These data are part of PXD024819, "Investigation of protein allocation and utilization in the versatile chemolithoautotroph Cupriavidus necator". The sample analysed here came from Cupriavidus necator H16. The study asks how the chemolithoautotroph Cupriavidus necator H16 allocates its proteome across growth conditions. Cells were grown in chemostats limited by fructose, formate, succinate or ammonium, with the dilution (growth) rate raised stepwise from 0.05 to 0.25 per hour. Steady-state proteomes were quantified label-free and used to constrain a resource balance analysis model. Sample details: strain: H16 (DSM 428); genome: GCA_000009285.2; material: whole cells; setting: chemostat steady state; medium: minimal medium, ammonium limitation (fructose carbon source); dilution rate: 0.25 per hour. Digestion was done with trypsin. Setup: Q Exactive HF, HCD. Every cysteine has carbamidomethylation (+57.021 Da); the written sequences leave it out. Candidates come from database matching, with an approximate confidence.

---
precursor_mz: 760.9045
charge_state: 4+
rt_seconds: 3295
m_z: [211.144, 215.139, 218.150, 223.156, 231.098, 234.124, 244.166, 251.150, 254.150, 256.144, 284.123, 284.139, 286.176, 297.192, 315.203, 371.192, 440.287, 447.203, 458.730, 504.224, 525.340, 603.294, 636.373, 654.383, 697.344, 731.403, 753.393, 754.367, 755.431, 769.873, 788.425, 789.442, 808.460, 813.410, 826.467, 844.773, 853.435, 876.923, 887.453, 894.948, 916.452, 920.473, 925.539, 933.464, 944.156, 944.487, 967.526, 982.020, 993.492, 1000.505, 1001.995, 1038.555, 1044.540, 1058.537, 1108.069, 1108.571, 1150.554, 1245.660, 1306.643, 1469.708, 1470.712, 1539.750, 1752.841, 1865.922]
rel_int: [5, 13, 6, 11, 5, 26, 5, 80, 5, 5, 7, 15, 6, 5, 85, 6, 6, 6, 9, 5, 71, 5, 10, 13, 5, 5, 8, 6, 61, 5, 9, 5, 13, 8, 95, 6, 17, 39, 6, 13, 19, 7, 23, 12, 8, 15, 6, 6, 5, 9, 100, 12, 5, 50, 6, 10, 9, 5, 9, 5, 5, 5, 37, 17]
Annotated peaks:
  218.150 y2 +AK
  315.203 y3 +P
  525.340 y5 +PL
  654.383 y6 +E
  755.431 y7 +T
  826.467 y8 +A
  925.539 y9 +V
  251.150 b2 +IH
  697.344 b5 +PWY
  754.367 b6 +G
  853.435 b7 +V
  1000.505 b8 +F
  813.410 b14^2
  894.948 b15^2 +Y
  944.487 b16^2 +V
  1001.995 b17^2 +D
  1058.537 b18^2 +L
  1108.069 b19^2 +V
  297.192 y3-18
  636.373 y6-18
  808.460 y8-18
  1245.660 y23-17^2
  223.156 a2
  211.144 int PL
  231.098 int TE
  256.144 int PW-28
  284.139 int PW
  447.203 int PWY
  504.224 int PWYG
  603.294 int PWYGV
  1108.571 b19^2 13C
Call: IHPWYGVFSPVRGEYVDLVATEPLPAK (near certain, 99%)
Modifications: none
Calculated mass: 3039.5858 Da
Error: +1.0 ppm
Matched intensity: 70%
Cleavages seen: 16 of 26
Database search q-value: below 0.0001
Source protein: Class I SAM-dependent methyltransferase (hemK1, Q0K7E3)
Position in protein: 183-209
Protein's organism: Cupriavidus necator
Measured neutral mass: 3039.589 Da
Stretches of unproven order: I1-H2, P3-Y5, S9-E14, P23-L24, A26-K27